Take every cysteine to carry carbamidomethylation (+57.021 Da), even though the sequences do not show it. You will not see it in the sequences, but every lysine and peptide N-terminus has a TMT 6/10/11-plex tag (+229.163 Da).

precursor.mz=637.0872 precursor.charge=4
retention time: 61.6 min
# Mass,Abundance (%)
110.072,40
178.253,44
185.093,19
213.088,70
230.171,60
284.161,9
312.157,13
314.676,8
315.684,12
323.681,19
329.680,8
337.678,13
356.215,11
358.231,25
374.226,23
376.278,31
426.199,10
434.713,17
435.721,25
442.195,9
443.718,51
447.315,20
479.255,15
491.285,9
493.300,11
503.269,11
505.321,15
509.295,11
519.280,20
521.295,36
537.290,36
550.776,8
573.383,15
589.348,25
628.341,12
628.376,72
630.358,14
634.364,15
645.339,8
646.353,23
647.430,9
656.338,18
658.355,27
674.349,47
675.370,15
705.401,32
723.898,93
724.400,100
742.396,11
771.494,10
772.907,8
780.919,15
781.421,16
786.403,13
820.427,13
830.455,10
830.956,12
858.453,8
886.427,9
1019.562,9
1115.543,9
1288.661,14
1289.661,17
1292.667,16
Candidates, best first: {"QYH[+15.9949]PDVNPGDKDAEEK": "60%", "QYHP[+15.9949]DVNPGDKDAEEK": "10%"}
The fragments leave the site open.
Measured neutral mass: 2544.320 Da
Labelled peaks for the first candidate: immonium H at 110.072, whole tag at 230.171, int. PDV at 312.157, b3++ at 337.678, b1 at 358.231, y1 at 376.278, int. PDVN at 426.199, b5-H2O++ at 434.713, b5++ at 443.718, a2 at 493.300, y2 at 505.321, b2 at 521.295, y6++ at 589.348, y3 at 634.364, int. GDKD at 645.339, a3 at 646.353, b3-H2O at 656.338, b3 at 674.349, y8++ at 675.370, y4 at 705.401, y9++ at 723.898, y9++ isotope at 724.400, int. PGDKD at 742.396, y10++ at 780.919, y10++ isotope at 781.421, y5 at 820.427, y11++ at 830.455, y11++ isotope at 830.956, b5 at 886.427

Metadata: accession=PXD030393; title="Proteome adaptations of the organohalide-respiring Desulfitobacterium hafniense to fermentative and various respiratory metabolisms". Organism(s): Desulfitobacterium hafniense DCB-2. Experimental condition: strain: DCB-2; material: cells; extract: OFF-Gel peptide fraction; fraction: 02. enzyme=trypsin. Fragment spectra were generated by HCD and measured on Orbitrap Fusion Lumos.